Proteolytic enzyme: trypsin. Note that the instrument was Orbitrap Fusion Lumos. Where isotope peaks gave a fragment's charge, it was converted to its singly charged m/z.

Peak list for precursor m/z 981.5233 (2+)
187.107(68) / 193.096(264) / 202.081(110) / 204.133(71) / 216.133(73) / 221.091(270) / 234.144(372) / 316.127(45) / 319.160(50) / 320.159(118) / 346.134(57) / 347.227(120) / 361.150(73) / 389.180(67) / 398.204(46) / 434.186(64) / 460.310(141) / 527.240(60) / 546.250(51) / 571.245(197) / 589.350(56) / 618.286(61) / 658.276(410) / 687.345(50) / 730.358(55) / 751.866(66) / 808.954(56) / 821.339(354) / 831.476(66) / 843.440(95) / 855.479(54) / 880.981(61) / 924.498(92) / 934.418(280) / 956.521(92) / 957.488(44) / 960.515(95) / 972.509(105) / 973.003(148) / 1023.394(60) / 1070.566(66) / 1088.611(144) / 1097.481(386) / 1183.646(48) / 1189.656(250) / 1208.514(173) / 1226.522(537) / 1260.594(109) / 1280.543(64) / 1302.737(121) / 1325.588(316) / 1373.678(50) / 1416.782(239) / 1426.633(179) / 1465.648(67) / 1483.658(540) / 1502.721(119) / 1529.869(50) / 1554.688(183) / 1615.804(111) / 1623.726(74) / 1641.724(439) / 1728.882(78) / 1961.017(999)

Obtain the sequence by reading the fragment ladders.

Precursor record: m/z 981.5233 | charge 2+ | neutral mass 1961.032 Da.

In the y series, reading runs from the C-terminus and begins at water plus a proton (19.018):
y2 234.144: +215.126 = a gap that could be K + S
y3 347.227: +113.083 = L/I
y4 460.310: +113.083 = L/I
y5 589.350: +129.040 = E
y7 831.476: +242.126 = a gap that could be E + L/I, or K + N
y8 960.515: +129.039 = E
y9 1088.611: +128.096 = K
y10 1189.656: +101.045 = T
y11 1302.737: +113.081 = L/I
y12 1416.782: +114.045 = N
y13 1529.869: +113.087 = L/I
Gap from the last y ion to MH+: 432.17 = a gap (residues unknown)

b ladder (N-terminus first), start = proton (1.007):
b2 202.081: +201.074 = a gap that could be N + S
b4 346.134: +144.053 = a gap that could be G + S
b6 546.250: +200.116 = a gap that could be L/I + S, or T + V
b 1260.594: +714.344 = a gap (residues unknown)
b 1373.678: +113.084 = L/I
b 1502.721: +129.043 = E
b 1615.804: +113.083 = L/I
b 1728.882: +113.078 = L/I
Interval from the last b ion to the full peptide (MH+ less H2O): 215.15 = a gap that could be K + S

From b 346.134, y 1529.869 and the neutral mass: 87.04 = S
From b 1260.594, y 831.476 and the neutral mass: 129.02 = E

Together the steps give <201.074><144.053>SLNLTKEELELL<215.126>, with each open stretch written as its mass. L stands for leucine or isoleucine, which have the same mass.

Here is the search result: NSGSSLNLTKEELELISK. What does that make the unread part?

201.074 Da is NS, whose residues add up to 201.075.
144.053 Da is GS, whose residues add up to 144.053.
215.126 Da is SK, whose residues add up to 215.127.
The whole peptide comes to 1961.032 Da, against 1961.032 measured.

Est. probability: 99%
Peak annotations:
ion	m/z
b2	202.081
y2-H2O	216.133
y2	234.144
b4	346.134
y3	347.227
y4	460.310
b6	546.250
y5	589.350
b13^2+	687.345
b14^2+	751.866
y14^2+	808.954
y7	831.476
y16^2+	880.981
y17^2+	924.498
y8	960.515
precursor-H2O^2+	972.509
precursor-NH3^2+	973.003
y9	1088.611
y10	1189.656
b12	1260.594
y11	1302.737
b13	1373.678
y12	1416.782
b14	1502.721
y13	1529.869
b15	1615.804
b16	1728.882